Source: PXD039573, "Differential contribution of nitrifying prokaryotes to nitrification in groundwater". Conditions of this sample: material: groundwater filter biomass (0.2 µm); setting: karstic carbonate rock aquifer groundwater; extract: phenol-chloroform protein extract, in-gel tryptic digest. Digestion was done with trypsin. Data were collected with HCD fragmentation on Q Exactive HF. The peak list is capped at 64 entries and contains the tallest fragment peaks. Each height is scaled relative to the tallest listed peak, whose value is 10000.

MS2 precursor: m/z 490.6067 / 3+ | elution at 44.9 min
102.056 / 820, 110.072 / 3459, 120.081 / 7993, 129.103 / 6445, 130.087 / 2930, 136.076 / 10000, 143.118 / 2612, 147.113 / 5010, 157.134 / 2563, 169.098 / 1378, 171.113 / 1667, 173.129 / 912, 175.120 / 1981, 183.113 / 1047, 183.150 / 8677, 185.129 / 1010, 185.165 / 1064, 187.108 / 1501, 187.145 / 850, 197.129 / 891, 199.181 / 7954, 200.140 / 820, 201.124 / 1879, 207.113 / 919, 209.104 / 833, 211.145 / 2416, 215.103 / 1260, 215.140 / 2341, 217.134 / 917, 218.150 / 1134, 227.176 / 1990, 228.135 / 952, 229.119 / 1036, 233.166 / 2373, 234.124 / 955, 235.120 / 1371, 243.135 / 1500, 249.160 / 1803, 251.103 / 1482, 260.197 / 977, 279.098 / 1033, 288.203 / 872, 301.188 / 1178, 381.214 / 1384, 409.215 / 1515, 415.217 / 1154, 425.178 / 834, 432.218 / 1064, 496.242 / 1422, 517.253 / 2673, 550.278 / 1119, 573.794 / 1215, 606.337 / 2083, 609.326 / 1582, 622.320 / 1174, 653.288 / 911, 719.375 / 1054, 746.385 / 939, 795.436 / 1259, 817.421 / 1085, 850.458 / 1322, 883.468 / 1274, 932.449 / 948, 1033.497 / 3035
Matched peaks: {"102.056": "Imm-E", "110.072": "Imm-H", "129.103": "y1-H2O", "130.087": "y1-NH3", "136.076": "Imm-Y", "147.113": "y1", "199.181": "a2", "200.140": "y2-H2O", "201.124": "y2-NH3", "218.150": "y2", "227.176": "b2", "381.214": "y3", "409.215": "y7^2", "415.217": "y11^3", "425.178": "internal TDAH", "517.253": "y9^2", "573.794": "y10^2", "609.326": "y5", "622.320": "y11^2", "746.385": "y6", "817.421": "y7", "932.449": "y8", "1033.497": "y9"}
Top candidate: ILPITDAHVEYAK
Estimated probability: 99%
Runners-up: nothing close
Precursor error: +3.9 ppm
Intensity explained: 46%
Observed mass: 1468.798 Da
Order not fixed by the main ion series: V9-E10